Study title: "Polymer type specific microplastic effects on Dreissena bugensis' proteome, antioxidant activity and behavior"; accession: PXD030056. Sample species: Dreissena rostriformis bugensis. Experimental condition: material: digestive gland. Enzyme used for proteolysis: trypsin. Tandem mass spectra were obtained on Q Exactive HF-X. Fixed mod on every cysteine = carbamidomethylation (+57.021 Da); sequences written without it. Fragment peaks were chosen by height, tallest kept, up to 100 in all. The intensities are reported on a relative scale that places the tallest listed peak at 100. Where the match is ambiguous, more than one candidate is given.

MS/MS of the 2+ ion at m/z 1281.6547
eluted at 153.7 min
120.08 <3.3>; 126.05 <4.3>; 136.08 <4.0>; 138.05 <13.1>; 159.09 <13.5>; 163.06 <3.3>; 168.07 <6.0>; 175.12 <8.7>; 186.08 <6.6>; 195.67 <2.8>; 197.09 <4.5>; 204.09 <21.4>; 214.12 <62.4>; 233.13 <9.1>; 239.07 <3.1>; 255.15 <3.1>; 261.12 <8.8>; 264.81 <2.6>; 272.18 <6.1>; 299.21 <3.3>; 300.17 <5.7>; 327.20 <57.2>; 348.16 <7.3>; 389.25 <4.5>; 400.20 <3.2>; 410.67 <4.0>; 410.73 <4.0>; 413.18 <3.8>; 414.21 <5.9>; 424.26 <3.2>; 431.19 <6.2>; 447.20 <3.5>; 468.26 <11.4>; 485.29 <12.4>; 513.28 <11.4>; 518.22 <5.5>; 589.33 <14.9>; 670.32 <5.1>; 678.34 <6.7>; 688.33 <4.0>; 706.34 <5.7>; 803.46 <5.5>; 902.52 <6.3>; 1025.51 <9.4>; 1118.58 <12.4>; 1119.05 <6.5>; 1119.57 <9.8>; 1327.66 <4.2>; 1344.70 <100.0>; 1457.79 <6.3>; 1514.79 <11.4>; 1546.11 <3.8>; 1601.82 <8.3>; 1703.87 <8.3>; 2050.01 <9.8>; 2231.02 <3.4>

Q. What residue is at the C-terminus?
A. Residue: arginine (R).

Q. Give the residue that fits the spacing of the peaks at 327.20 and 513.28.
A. The residue mass of tryptophan (W) is 186.08, which matches the gap of 186.08.

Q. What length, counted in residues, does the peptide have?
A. 23 amino acid residues.

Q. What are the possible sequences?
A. VNLWPYSTSGLPESEVTIAEITR
Estimated probability: 99%

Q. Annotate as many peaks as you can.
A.
136.08	imm. Y
159.09	imm. W
175.12	y1
197.09	b2-NH3
214.12	b2
233.13	int(PY-CO)
261.12	int(PY)
272.18	int(LW-CO)
299.21	a3
300.17	int(LW)
327.20	b3
348.16	int(PYS)
389.25	y3
414.21	int(NLW)
447.20	int(WPY)
485.29	a4
513.28	b4
589.33	y5
803.46	y7
902.52	y8
1025.51	y19²⁺
1118.58	y20²⁺
1327.66	y12-NH3
1344.70	y12
1457.79	y13
1514.79	y14
1601.82	y15
2050.01	y19

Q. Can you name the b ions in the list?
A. b2, b3 and b4.